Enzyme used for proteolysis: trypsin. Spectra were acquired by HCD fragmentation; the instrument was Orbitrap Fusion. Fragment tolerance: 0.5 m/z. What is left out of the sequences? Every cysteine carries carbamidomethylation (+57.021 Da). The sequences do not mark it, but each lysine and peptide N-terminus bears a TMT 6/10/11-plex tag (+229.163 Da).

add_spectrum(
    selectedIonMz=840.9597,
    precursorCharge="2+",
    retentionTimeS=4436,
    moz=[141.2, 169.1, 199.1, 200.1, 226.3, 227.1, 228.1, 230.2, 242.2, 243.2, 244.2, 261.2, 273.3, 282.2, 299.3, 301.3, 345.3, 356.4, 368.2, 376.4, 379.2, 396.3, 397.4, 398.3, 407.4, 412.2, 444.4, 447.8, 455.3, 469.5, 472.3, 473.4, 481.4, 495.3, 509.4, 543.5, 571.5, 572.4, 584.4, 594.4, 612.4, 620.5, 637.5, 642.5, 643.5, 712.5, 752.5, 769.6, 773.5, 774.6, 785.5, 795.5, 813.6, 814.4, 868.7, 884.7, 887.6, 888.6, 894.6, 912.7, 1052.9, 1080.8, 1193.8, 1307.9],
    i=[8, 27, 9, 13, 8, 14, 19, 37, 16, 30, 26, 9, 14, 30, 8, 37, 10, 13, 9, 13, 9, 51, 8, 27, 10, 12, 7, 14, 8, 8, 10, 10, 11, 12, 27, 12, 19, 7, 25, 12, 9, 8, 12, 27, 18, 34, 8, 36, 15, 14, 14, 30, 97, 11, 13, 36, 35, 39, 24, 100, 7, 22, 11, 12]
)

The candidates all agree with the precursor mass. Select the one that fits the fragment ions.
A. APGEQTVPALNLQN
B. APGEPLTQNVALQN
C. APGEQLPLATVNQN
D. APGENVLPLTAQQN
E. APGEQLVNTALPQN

Choice A (APGEQTVPALNLQN). Counting the matched b and y ions gives 13 for A, 7 for B, 6 for C, 6 for D and 7 for E.

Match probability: 99%
Assignments: 243.2 = y2-18, 261.2 = y2, 273.3 = a1, 301.3 = b1, 398.3 = b2, 455.3 = b3, 584.4 = b4, 712.5 = b5, 752.5 = y7-17, 769.6 = y7, 785.5 = a6, 795.5 = b6-18, 813.6 = b6, 814.4 = b6+i, 868.7 = y8, 894.6 = b7-18, 912.7 = b7, 1080.8 = b9, 1193.8 = b10, 1307.9 = b11